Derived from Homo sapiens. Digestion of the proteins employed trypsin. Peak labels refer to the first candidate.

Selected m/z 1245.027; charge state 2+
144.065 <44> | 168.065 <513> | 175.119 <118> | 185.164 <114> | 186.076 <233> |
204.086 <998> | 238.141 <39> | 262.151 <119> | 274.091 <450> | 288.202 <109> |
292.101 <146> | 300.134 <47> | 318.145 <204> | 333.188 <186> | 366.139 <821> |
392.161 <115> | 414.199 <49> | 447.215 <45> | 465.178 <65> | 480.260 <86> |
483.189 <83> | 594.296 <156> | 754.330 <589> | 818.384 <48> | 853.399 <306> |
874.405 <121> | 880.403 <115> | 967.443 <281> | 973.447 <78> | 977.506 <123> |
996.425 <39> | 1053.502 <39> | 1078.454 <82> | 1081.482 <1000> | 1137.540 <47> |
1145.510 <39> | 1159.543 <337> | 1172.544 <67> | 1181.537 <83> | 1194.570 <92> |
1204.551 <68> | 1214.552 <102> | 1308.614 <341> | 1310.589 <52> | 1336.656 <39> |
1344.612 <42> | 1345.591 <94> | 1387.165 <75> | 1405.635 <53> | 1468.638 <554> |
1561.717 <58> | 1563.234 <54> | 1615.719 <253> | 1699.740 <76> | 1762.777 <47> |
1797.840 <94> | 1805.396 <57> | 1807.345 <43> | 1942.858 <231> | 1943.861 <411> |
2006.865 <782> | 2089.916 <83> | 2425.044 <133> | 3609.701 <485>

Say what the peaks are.
175.119 y1 +R, 262.151 y2 +S, 333.188 y3 +A, 480.260 y4 +F, 594.296 y5 +N, 754.330 y6 +C[+57.0215], 853.399 y7 +V, 967.443 y8 +N, 1081.482 y9 +N, 1194.570 y10 +I, 1308.614 y11 +N, 1468.638 y12 +C[+57.0215], 1615.719 y13 +F, 2006.865 y16 +PFM[+15.9949], 483.189 b4, 1942.858 y16-CH4SO, 2089.916 y17-CH4SO, 318.145 b3-H2O, 465.178 b4-H2O, 392.161 internal M[+15.9949]PF, 1943.861 y16-CH4SO isotope

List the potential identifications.
FSTM[+15.9949]PFM[+15.9949]FC[+57.0215]NINNVC[+57.0215]NFASR (very high)

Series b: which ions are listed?
b4.

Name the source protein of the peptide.
Collagen alpha-5(IV) chain (COL4A5, P29400), residues 1513 to 1532.

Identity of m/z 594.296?
m/z 594.296 is labelled y5, which refers to the last 5 residues (NFASR), charge 1+.